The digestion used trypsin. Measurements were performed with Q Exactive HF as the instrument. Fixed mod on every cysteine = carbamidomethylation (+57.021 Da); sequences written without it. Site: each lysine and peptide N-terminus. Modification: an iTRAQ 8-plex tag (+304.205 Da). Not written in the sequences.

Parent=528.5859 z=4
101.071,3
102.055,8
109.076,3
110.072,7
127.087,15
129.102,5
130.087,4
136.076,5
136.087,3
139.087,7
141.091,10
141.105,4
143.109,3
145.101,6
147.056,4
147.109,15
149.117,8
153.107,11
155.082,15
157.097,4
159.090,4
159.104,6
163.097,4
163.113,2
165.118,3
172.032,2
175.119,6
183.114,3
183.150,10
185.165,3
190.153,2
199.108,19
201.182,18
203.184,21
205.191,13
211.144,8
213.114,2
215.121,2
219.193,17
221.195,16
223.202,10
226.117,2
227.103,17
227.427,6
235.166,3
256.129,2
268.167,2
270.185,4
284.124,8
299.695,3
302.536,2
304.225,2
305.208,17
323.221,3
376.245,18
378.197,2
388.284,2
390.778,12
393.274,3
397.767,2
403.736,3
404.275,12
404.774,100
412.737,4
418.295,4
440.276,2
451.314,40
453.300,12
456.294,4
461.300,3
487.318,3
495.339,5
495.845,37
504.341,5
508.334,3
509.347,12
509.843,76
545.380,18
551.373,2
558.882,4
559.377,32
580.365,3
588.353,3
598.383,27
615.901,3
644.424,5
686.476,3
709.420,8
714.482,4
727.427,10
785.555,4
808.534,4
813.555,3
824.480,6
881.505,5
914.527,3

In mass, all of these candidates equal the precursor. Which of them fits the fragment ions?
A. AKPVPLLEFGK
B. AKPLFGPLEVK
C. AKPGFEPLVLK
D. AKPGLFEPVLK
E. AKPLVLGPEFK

AKPLVLGPEFK, option E.

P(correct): 99%
Peak labels:
102.055,E immonium
299.695,y2^2
305.208,cleaved tag
376.245,b1
403.736,y4-H2O^2
404.774,b2^2
412.737,y4^2
451.314,y1
453.300,b3^2
509.843,b4^2
559.377,b5^2
598.383,y2
644.424,b7^2
709.420,y3-H2O
727.427,y3
808.534,b2
824.480,y4
881.505,y5